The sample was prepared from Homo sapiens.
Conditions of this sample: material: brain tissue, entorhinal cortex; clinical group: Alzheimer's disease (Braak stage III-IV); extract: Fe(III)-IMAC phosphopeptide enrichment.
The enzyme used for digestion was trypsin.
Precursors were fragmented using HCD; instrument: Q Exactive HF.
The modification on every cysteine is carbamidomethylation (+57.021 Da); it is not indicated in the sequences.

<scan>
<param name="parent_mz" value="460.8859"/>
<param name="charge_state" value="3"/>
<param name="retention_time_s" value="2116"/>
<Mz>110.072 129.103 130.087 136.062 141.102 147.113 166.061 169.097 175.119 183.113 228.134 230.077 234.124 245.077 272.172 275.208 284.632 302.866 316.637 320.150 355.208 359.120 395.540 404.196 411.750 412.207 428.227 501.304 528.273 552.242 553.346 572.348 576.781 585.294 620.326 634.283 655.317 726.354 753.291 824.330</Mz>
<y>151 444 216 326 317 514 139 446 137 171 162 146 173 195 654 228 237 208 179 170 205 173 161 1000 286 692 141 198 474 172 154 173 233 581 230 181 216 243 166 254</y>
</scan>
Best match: LNDELQS(ph)PEKK (prob. 0.99)
Molecular formula: C55H94N15O24P; Monoisotopic mass: 1379.6334 Da; Explained intensity: 30%; Organism: Homo sapiens; Residues the ladder does not order: D3-L5, Q6-S7, P8-E9
Annotation:
* 585.294 = b5+
* 147.113 = y1+
* 528.273 = y9-H3PO4++
* 129.103 = y1-H2O+
* 275.208 = y2+
* 130.087 = y1-NH3+
* 501.304 = y4+
* 634.283 = y10++
* 359.120 = internal NDE
* 228.134 = b2+
* 428.227 = p-H3PO4+++